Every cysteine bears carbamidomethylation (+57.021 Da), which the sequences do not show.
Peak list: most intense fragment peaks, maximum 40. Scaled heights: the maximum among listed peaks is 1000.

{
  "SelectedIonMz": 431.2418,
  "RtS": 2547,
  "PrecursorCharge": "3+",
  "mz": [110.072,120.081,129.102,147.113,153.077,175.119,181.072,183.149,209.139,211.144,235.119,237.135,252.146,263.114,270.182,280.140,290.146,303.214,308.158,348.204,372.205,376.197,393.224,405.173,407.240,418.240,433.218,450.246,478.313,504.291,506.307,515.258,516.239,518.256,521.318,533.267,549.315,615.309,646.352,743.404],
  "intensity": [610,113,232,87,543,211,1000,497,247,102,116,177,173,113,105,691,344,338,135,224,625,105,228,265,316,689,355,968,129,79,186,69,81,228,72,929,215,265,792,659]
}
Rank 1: (+43.01)-HVLGVPLDDRK
P(correct): 99%
Chemical formula: C56H94N18O17; Organism: Homo sapiens; Neutral mass: 1290.704 Da; Residues the ladder does not order: none
Interpreted peaks: 181.07 [b1]; 450.25 [b4]; 533.27 [y4]; 646.35 [y5]; 280.14 [b2]; 418.24 [y3]; 743.40 [y6]; 372.21 [y6++]; 110.07 [immonium H]; 153.08 [a1]; 183.15 [PL-CO internal]; 303.21 [y2]; 129.10 [y1-H2O]; 393.22 [b3]; 549.32 [b5]; 252.15 [a2]; 270.18 [VLG internal]; 211.14 [PL internal]; 147.11 [y1]; 516.24 [y4-NH3]; 521.32 [a5]; 515.26 [y4-H2O]

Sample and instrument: Derived from Homo sapiens. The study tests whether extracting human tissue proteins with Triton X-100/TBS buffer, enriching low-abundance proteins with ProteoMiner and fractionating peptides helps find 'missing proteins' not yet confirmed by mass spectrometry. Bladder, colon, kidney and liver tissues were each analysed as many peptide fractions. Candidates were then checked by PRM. Recorded for this sample: material: liver tissue; method: LC-MS/MS, Q Exactive HF. Cleavage enzyme: trypsin. The peptide ions were fragmented by HCD.